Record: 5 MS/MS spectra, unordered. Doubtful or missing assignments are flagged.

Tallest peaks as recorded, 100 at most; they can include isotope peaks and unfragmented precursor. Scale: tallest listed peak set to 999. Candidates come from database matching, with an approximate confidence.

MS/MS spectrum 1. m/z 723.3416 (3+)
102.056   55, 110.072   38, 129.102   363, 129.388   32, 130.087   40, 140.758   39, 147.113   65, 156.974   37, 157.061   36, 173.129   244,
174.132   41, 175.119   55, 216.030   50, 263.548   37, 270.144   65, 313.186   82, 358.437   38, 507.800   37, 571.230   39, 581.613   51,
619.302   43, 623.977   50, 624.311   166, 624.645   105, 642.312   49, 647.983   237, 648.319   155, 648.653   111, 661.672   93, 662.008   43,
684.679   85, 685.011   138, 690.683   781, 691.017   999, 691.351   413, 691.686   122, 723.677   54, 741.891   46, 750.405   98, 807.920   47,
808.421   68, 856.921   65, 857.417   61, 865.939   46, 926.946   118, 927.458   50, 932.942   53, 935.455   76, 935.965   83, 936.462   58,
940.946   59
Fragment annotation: none
Interpretation: unassigned
Neutral mass: 2167.003 Da

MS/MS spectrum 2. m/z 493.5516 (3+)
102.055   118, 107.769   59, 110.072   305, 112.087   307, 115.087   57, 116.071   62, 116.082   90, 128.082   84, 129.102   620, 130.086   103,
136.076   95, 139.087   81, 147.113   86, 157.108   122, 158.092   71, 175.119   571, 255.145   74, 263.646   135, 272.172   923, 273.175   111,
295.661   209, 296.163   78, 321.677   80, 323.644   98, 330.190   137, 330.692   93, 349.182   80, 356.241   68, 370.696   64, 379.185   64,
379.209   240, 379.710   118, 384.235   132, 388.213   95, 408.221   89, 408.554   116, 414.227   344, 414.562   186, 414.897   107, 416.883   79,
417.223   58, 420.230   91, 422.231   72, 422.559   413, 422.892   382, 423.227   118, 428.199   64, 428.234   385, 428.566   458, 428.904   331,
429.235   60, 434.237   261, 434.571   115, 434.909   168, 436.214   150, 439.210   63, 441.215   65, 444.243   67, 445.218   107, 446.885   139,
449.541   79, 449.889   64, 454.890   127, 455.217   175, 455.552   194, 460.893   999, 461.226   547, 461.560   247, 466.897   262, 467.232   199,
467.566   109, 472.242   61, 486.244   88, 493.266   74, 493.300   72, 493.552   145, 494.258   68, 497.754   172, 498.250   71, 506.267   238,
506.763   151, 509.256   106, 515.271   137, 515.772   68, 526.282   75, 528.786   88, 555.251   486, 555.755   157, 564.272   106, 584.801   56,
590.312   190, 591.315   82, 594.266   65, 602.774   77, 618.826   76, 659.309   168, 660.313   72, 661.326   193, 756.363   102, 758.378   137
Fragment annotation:
112.09: imm. R-NH3
136.08: imm. Y
157.11: y1-H2O
158.09: y1-NH3
175.12: y1
255.15: y2-NH3
263.65: b5-H3PO4^2
272.17: y2
273.18: y2 13C
379.21: y6-H3PO4^2
379.71: y6-H3PO4^2 13C
417.22: int PRY
428.20: y6^2
439.21: b7^2
460.89: p-H3PO4^3
461.23: p-H3PO4^3 13C
461.56: p-H3PO4^3 13C2
493.55: p^3
526.28: b5-H3PO4
555.25: b9-H3PO4^2
555.76: b9-H3PO4^2 13C
Interpretation: RSRGS(+79.97)PRYS(+79.97)PR (90%); RS(+79.97)RGSPRYS(+79.97)PR (5%)
The fragments leave the site open.
Modifications: phosphorylation on S5 and phosphorylation on S9 | Molecular formula: C54H93N23O22P2 | Precursor error: -0.7 ppm | Backbone bonds with an ion: 4 of 10 | Taxon: Homo sapiens | Neutral mass: 1477.633 Da

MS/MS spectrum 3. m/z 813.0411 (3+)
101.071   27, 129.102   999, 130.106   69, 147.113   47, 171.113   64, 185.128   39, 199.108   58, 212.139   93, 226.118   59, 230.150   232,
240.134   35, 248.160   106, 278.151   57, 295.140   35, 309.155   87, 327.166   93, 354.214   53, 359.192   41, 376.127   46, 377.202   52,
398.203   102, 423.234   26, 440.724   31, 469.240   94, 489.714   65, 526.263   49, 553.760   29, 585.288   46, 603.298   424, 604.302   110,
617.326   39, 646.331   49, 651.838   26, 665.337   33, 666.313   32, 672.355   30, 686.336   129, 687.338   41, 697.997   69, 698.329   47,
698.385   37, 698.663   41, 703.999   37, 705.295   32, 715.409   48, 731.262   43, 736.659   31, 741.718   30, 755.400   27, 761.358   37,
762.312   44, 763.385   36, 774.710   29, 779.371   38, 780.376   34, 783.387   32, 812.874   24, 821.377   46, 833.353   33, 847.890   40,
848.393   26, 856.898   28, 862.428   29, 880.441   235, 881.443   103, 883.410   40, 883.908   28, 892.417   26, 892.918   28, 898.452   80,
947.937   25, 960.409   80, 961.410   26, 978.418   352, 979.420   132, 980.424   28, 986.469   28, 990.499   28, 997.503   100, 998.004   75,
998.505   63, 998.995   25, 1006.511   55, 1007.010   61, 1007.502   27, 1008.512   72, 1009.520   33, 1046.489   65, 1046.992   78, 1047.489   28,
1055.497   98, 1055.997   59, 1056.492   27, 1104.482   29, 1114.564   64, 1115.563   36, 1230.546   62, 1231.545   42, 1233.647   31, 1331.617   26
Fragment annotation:
101.07: imm. Q
129.10: y1-H2O
130.11: y1-H2O 13C
147.11: y1
171.11: int PT-CO
199.11: int PT
212.14: b2-H2O
226.12: int PQ
230.15: b2
248.16: y2
309.16: int PTQ-H2O
327.17: int PTQ
354.21: int PQK
359.19: y3-H2O
376.13: int PPT(+79.97)
377.20: y3
398.20: int PTQA
440.72: y8-H3PO4^2
469.24: int PTQAA
489.71: y8^2
526.26: int PTQAAG
585.29: y5-H2O
603.30: y5
604.30: y5 13C
666.31: b13^2
686.34: y6-H3PO4
687.34: y6-H3PO4 13C
698.39: b7
705.30: int PSS(+79.97)PQK
731.26: int PPT(+79.97)PEE
736.66: y20^3
755.40: b8
783.39: y7-H3PO4
821.38: y15-H3PO4^2
833.35: y14-NH3^2
856.90: y16-H3PO4^2
880.44: y8-H3PO4
881.44: y8-H3PO4 13C
892.42: y17-H3PO4^2
892.92: y17-H3PO4^2 13C
960.41: y8-H2O
961.41: y8-H2O 13C
978.42: y8
979.42: y8 13C
980.42: y8 13C2
1008.51: b11-H3PO4
1009.52: b11-H3PO4 13C
1046.49: b20-H3PO4^2
1046.99: b20-H3PO4^2 13C
1047.49: b20-H3PO4^2 13C2
1055.50: y20-H3PO4^2
1056.00: y20-H3PO4^2 13C
1056.49: y20-H3PO4^2 13C2
1104.48: y20^2
1331.62: b13
Interpretation: TKPTQAAGPSS(+79.97)PQKPPT(+79.97)PEETK (85%); TKPTQAAGPS(+79.97)SPQKPPT(+79.97)PEETK (15%)
The fragments leave the site open.
Modifications: phosphorylation on S11 and phosphorylation on T17 | Molecular formula: C98H163N27O41P2 | Precursor error: +1.6 ppm | Backbone bonds with an ion: 9 of 21 | Taxon: Homo sapiens | Neutral mass: 2436.101 Da

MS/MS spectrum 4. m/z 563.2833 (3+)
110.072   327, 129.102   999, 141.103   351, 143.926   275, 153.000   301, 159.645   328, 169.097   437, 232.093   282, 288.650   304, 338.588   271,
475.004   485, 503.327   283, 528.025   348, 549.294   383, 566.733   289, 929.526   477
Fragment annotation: none
Interpretation: none found
Neutral mass: 1686.828 Da

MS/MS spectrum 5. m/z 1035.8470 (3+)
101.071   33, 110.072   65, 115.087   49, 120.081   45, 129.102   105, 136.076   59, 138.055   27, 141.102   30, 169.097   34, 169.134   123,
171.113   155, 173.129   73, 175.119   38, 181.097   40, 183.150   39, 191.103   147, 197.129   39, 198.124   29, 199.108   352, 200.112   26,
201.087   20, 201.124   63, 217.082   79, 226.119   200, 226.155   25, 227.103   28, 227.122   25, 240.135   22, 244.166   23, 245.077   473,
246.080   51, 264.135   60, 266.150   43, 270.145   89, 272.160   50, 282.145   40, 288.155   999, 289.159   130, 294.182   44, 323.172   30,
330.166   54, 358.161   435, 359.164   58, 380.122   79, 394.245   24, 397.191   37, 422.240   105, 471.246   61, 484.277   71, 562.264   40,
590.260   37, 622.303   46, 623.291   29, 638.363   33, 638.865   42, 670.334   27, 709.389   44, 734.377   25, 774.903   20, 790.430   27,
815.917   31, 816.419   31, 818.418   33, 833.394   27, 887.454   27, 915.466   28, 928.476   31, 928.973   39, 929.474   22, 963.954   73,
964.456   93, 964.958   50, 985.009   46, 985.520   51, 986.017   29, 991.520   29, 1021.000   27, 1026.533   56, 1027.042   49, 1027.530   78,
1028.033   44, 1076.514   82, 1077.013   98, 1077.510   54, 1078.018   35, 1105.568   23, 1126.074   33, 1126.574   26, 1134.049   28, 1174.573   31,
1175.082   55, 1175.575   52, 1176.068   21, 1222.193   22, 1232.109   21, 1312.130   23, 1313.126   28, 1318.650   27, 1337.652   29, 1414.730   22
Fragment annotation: none
Interpretation: unassigned
Neutral mass: 3104.519 Da

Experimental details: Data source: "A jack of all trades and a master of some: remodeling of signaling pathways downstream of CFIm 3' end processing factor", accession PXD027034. Material from Homo sapiens was analysed. The peptides were measured on Q Exactive HF.